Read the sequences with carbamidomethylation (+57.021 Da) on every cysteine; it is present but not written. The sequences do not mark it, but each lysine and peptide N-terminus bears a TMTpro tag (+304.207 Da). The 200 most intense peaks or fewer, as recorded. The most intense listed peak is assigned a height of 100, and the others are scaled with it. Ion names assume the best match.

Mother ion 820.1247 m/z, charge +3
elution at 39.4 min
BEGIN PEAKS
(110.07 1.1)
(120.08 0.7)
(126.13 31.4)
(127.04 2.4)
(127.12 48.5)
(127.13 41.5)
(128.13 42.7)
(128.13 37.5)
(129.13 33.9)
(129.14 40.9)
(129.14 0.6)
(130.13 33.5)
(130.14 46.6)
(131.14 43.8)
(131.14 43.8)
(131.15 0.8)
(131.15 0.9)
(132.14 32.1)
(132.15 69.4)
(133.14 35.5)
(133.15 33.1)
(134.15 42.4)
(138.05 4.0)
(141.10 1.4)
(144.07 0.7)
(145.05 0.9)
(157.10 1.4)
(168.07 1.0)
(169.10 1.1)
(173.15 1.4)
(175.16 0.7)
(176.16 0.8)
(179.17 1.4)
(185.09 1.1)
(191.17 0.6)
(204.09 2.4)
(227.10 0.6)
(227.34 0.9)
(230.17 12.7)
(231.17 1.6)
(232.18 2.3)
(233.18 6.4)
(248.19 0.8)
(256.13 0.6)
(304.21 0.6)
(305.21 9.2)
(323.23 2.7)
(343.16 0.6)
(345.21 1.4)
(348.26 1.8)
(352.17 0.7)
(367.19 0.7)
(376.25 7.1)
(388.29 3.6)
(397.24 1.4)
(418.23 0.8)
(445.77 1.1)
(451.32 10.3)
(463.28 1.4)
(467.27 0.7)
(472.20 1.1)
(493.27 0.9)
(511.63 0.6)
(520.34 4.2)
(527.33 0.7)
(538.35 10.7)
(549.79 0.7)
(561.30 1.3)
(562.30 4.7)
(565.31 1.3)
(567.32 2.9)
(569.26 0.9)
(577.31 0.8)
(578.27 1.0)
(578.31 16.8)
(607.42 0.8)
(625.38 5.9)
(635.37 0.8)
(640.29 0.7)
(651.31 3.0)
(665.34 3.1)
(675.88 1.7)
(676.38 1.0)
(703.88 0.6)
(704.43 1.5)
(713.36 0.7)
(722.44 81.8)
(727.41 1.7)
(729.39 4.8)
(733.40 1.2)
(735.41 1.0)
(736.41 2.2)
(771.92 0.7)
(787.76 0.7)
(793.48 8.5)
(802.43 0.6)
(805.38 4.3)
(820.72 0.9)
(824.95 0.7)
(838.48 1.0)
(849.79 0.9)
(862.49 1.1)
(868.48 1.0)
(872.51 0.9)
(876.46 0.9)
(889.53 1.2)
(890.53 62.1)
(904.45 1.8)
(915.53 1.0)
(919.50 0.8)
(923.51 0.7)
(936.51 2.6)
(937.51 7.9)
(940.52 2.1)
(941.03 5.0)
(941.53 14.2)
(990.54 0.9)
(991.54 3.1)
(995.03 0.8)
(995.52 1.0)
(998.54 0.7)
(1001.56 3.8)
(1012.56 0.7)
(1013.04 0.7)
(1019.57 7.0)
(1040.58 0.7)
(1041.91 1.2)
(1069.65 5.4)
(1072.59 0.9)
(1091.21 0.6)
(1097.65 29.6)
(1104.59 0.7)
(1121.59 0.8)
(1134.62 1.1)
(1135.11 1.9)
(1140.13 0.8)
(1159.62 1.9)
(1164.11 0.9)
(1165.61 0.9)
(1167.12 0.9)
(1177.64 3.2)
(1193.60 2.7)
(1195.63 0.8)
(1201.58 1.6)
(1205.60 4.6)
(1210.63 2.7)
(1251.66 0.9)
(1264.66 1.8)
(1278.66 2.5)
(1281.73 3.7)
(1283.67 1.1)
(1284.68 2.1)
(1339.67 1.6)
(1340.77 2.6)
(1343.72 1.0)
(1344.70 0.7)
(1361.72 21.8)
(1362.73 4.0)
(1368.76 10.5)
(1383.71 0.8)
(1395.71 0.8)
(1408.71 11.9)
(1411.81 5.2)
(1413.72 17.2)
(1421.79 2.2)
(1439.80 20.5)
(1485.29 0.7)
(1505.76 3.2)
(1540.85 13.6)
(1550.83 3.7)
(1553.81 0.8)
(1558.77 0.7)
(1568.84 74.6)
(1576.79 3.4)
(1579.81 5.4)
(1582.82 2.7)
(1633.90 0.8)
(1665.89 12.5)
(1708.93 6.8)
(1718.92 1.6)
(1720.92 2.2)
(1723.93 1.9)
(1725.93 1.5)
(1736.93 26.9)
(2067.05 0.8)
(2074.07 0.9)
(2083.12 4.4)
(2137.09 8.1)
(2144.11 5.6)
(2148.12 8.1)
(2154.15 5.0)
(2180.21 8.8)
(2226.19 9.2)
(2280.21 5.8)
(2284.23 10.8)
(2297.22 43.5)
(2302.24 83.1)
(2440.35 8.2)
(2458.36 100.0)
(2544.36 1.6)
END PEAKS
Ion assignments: reporter ion at 126.13; reporter ion at 127.12; reporter ion at 127.13; reporter ion at 128.13; reporter ion at 128.13; reporter ion at 129.13; reporter ion at 129.14; reporter ion at 129.14; reporter ion at 130.13; reporter ion at 130.14; reporter ion at 131.14; reporter ion at 131.14; reporter ion at 131.15; reporter ion at 131.15; reporter ion at 132.14; reporter ion at 132.15; reporter ion at 133.14; reporter ion at 133.15; reporter ion at 134.15; int(PA-CO) at 141.10; int(PS-CO) at 157.10; int(PA) at 169.10; int(PS) at 185.09; int(EP) at 227.10; int(APS) at 256.13; cleaved tag at 305.21; int(PSSA) at 343.16; a1 at 348.26; b1 at 376.25; y5^2 at 397.24; y6^2 at 445.77; y1 at 451.32; b2 at 463.28; int(PSSAE) at 472.20; y2-H2O at 520.34; y2 at 538.35; int(PSSAEP) at 569.26; b3 at 578.31; y3 at 625.38; int(DSK) at 635.37; b4 at 665.34; b8-H2O^2 at 675.88; b8-H2O^2 isotope at 676.38; y4-H2O at 704.43; y4 at 722.44; y5 at 793.48; y6-H2O at 872.51; y6 at 890.53; y13^2 at 941.03; y14^2 at 998.54; y7-H2O at 1001.56; y7 at 1019.57; a5 at 1069.65; y8-H2O at 1072.59; b5 at 1097.65; y9-H2O at 1159.62; y9 at 1177.64; y10 at 1264.66; b7 at 1281.73; a8 at 1340.77; y11-H2O at 1343.72; y11-NH3 at 1344.70; y11 at 1361.72; y11 isotope at 1362.73; b8 at 1368.76; a9 at 1411.81; b9-H2O at 1421.79; b9 at 1439.80; a10 at 1540.85; b10-H2O at 1550.83; b10 at 1568.84; b11 at 1665.89; a12 at 1708.93; b12-H2O at 1718.92; b12 at 1736.93; y15 at 2083.12; parent at 2458.36
Top hit: ASDSKPSSAEPAPSSK, very strong, 99%
Theoretical neutral mass: 2457.3533 Da
Mass error: -0.4 ppm
Cleavages seen: 15 of 15
Measured neutral mass: 2457.352 Da
Specificity: one end was not made by the enzyme
Stretches of unproven order: none

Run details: Material from Rattus norvegicus was analysed. Experimental condition: material: hippocampus; time: young adult (8 weeks old at start); tmt mix: ethanol gavage and water gavage rats; fraction: 2. The digesting enzyme was trypsin. MS/MS acquired on Q Exactive HF.